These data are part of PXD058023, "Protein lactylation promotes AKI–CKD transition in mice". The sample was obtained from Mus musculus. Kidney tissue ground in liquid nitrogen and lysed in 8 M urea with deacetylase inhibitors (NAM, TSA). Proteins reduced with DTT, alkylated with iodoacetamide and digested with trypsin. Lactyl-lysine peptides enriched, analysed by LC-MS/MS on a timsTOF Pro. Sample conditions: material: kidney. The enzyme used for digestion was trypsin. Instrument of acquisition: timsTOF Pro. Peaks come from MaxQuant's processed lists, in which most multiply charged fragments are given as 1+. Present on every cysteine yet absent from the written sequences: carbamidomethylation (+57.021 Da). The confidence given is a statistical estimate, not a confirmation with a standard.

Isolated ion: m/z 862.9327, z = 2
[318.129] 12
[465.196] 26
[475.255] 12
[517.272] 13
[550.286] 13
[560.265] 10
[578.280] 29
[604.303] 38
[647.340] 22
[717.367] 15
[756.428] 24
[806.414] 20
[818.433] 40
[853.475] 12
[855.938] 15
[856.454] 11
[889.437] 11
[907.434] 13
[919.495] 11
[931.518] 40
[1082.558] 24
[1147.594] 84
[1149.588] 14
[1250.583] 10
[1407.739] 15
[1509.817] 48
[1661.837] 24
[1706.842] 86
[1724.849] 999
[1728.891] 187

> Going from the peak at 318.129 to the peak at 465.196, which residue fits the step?
The spacing of 147.067 matches phenylalanine (F), whose residue mass is 147.068.

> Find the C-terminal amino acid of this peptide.
The residue is arginine (R).

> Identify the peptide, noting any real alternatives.
1. TTDFLDTIK(hib)SNLDR	probable, 90%

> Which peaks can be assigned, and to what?
y9+ at 1147.594, y6+ at 818.433, y7+ at 931.518, y5+ at 604.303, b5+ at 578.280, b4+ at 465.196, y11+ at 1407.739, a5+ at 550.286, y4+ at 517.272, b8+ at 907.434, b3+ at 318.129, b5-H2O+ at 560.265

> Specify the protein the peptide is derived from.
Isocitrate dehydrogenase [NADP], mitochondrial (Idh2, P54071), residues 434 to 447.

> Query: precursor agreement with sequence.
A theoretical m/z of 862.9387 puts the error at -7.0 ppm.

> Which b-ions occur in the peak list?
b3, b4, b5 and b8.